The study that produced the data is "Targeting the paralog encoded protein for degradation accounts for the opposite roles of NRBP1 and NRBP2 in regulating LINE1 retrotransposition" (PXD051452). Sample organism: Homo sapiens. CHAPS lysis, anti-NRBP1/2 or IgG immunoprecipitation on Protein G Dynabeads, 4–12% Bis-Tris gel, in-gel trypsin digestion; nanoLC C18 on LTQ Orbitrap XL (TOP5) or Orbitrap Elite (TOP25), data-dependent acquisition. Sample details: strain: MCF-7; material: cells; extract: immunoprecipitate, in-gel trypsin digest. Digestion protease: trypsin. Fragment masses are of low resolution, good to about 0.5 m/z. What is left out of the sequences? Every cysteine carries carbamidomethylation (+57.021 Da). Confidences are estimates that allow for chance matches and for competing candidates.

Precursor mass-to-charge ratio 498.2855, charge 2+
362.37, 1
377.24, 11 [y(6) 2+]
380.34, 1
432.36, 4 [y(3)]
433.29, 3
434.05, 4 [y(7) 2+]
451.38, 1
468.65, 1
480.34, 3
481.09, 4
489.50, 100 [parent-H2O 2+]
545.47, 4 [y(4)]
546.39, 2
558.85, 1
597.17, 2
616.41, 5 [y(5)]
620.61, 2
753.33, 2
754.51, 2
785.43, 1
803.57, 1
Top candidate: ELHAIKER
Reliability: confident, 99%
Mass error: +0.5 ppm
Matched intensity: 82%
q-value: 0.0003
From protein: Probable ATP-dependent RNA helicase DDX23 (DDX23, Q9BUQ8)
Protein positions: 246-253